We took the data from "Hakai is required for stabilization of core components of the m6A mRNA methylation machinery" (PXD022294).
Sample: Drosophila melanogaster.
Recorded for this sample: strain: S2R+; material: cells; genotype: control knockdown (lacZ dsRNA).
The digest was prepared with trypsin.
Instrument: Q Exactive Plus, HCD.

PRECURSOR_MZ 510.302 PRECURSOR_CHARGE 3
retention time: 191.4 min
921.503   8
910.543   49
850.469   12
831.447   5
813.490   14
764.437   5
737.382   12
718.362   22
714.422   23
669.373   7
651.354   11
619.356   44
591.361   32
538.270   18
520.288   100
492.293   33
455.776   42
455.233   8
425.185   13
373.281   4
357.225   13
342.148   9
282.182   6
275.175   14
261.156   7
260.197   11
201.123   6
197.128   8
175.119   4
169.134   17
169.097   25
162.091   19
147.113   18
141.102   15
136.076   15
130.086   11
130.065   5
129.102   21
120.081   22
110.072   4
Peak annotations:
m/z 147.113: y1 +K
m/z 260.197: y2 +L
m/z 373.281: y3 +I
m/z 714.422: y5 +C[Nethylmaleimide]L
m/z 813.490: y6 +V
m/z 910.543: y7 +P
m/z 455.776: y7^2
m/z 357.225: b3 +RLS
m/z 520.288: b4 +Y
m/z 619.356: b5 +V
m/z 129.102: y1-H2O
m/z 130.086: y1-NH3
m/z 492.293: a4
m/z 591.361: a5
m/z 169.134: internal-VP-CO
m/z 197.128: internal-VP
m/z 201.123: internal-LS
m/z 342.148: internal-C[Nethylmaleimide]L
m/z 425.185: internal-PVC[Nethylmaleimide]
m/z 455.233: internal-C[Nethylmaleimide]LI
m/z 538.270: internal-PVC[Nethylmaleimide]L
m/z 651.354: internal-PVC[Nethylmaleimide]LI
m/z 764.437: internal-PVC[Nethylmaleimide]LIL
m/z 136.076: immonium Y
Peptide candidates:
* RLSYVPVC[Nethylmaleimide]LILK | 99%
Mods: N-ethylmaleimide on C8 | Elemental formula: C72H121N17O17S | Calculated mass: 1527.8847 Da | Bonds covered: 8 of 11 | From protein: DNA-directed RNA polymerase I subunit RPA2 (Polr1B, P20028) | Neutral mass: 1527.884 Da | Residues whose order the peaks leave open: R1-S3, C8-L9